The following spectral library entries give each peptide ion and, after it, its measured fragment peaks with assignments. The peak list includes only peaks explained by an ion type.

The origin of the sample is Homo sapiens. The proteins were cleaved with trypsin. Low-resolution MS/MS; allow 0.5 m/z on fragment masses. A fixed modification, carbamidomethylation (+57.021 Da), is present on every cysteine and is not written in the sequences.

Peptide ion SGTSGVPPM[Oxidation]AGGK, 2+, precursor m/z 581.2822
372.25 -> 42 "b5-18"
471.28 -> 434 "b6-18"
472.31 -> 87 "b6-18 M+1"
489.36 -> 316 "b6"
490.36 -> 40 "b6 M+1"
500.45 -> 45 "y11-18^2+"
572.41 -> 720 "precursor-18^2+"
673.38 -> 999 "y7"
674.42 -> 303 "y7 M+1"
772.48 -> 26 "y8"
773.52 -> 11 "y8 M+1"
829.49 -> 54 "y9"
916.63 -> 34 "y10"
917.71 -> 10 "y10 M+1"
Chance of being right: 0.99

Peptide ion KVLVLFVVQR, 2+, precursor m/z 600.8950
175.24 -> 90 "y1"
303.38 -> 77 "y2"
402.25 -> 224 "y3"
440.52 -> 237 "b4"
501.45 -> 181 "y4"
648.53 -> 848 "y5"
649.37 -> 122 "y5 M+1"
700.46 -> 210 "b6"
761.51 -> 840 "y6"
799.63 -> 135 "b7"
860.59 -> 400 "y7"
861.65 -> 207 "y7 M+1"
898.58 -> 118 "b8"
973.78 -> 999 "y8"
974.75 -> 478 "y8 M+1"
1026.88 -> 76 "b9"
1072.74 -> 404 "y9"
Chance of being right: 0.99

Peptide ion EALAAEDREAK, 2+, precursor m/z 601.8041
218.07 -> 59 "y2"
296.10 -> 28 "b3-18"
367.17 -> 33 "b4-18"
438.22 -> 21 "b5-18"
445.33 -> 69 "y8^2+"
486.31 -> 48 "y4-17"
501.91 -> 126 "y9^2+"
503.32 -> 134 "y4"
504.37 -> 34 "y4 M+1"
537.38 -> 116 "y10^2+"
592.85 -> 999 "precursor-18^2+"
618.32 -> 50 "y5"
619.41 -> 23 "y5 M+1"
700.25 -> 40 "b7"
701.39 -> 17 "b7 M+1"
747.35 -> 65 "y6"
748.39 -> 35 "y6 M+1"
818.35 -> 144 "y7"
819.43 -> 62 "y7 M+1"
856.38 -> 15 "b8"
889.38 -> 133 "y8"
890.47 -> 36 "y8 M+1"
967.52 -> 47 "b9-18"
985.36 -> 143 "b9"
986.45 -> 68 "b9 M+1"
1038.41 -> 22 "b10-18"
1039.55 -> 16 "b10-18 M+1"
1055.62 -> 27 "y10-18"
1056.44 -> 83 "b10"
1057.56 -> 34 "b10 M+1"
Chance of being right: 0.99